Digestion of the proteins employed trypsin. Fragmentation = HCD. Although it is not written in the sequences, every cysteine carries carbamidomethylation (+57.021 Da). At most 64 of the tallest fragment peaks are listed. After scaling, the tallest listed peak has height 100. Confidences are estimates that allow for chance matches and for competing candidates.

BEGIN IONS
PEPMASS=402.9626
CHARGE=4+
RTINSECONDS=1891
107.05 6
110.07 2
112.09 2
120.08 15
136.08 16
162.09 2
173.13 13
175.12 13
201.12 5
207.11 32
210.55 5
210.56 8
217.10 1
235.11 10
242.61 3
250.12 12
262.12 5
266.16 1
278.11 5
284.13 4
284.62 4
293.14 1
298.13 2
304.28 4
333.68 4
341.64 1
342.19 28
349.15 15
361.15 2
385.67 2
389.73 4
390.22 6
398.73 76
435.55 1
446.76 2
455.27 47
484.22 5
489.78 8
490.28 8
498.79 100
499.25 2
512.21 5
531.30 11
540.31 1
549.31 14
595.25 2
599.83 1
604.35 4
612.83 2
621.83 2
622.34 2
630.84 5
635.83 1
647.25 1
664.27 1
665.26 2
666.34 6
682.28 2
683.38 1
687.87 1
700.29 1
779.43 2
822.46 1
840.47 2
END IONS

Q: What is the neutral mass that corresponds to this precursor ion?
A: With 1.00728 as the proton mass, (m/z − 1.00728) × 4 = 1607.821 Da.

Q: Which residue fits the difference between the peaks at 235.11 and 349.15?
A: The residue matching the gap of 114.04 is asparagine (N), residue mass 114.04.

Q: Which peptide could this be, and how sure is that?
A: SFNYTSLLSQHRR
Est. probability: 99%

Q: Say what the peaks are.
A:
| m/z | ion |
|---|---|
| 175.12 | y1 |
| 683.38 | y5 |
| 342.19 | y5^2+ |
| 398.73 | y6^2+ |
| 266.16 | y6^3+ |
| 455.27 | y7^2+ |
| 498.79 | y8^2+ |
| 549.31 | y9^2+ |
| 630.84 | y10^2+ |
| 687.87 | y11^2+ |
| 235.11 | b2 |
| 349.15 | b3 |
| 512.21 | b4 |
| 700.29 | b6 |
| 666.34 | y5-17 |
| 333.68 | y5-17^2+ |
| 779.43 | y6-17 |
| 389.73 | y6-18^2+ |
| 390.22 | y6-17^2+ |
| 446.76 | y7-17^2+ |
| 489.78 | y8-18^2+ |
| 490.28 | y8-17^2+ |
| 540.31 | y9-18^2+ |
| 621.83 | y10-18^2+ |
| 217.10 | b2-18 |
| 595.25 | b5-18 |
| 682.28 | b6-18 |
| 207.11 | a2 |
| 484.22 | a4 |
| 173.13 | SL-28 internal |
| 201.12 | SL internal |
| 250.12 | NY-28 internal |
| 262.12 | FN internal |
| 278.11 | NY internal |
| 110.07 | imm(H) |
| 112.09 | imm(R-17) |
| 120.08 | imm(F) |
| 136.08 | imm(Y) |
| 622.34 | y10-18^2+ isotope |